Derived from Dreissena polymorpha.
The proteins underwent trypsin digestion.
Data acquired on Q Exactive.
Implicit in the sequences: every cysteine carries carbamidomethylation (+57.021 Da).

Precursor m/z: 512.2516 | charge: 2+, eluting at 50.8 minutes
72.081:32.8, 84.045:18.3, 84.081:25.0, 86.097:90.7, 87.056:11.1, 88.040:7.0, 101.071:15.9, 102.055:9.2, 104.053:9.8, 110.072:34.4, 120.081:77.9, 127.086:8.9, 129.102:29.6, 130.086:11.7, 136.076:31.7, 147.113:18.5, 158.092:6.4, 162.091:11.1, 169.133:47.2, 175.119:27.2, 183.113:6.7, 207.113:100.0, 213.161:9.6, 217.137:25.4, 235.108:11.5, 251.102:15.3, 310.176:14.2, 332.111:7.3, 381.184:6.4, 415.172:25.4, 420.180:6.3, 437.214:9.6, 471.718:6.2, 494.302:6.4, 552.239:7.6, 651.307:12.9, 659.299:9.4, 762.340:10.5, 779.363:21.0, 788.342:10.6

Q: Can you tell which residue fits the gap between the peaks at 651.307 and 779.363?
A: Gap: 128.056 | Match: glutamine (Q) | Residue mass: 128.059

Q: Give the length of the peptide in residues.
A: 8 residues long.

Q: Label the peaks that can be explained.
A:
mz,ion
437.214,y3
552.239,y4
651.307,y5
779.363,y6
420.180,y3-NH3
762.340,y6-NH3
381.184,y6-H2O++
217.137,a2
72.081,Imm-V
84.045,Imm-Q-NH3
86.097,Imm-L/I
88.040,Imm-D
101.071,Imm-Q
104.053,Imm-M
120.081,Imm-F

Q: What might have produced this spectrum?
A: LMQVDRDF
Est. probability: 0.99

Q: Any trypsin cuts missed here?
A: Missed sites: 1, after R6.

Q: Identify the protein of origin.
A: Uncharacterized protein (DPMN_035441, A0A9D4M9P1), residues 123 to 130.

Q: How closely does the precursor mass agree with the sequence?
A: m/z calculated: 512.2500. Resulting error: +3.1 ppm.

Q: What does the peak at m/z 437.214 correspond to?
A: The signal at m/z 437.214 corresponds to y3, namely the last 3 residues (RDF), charge 1+.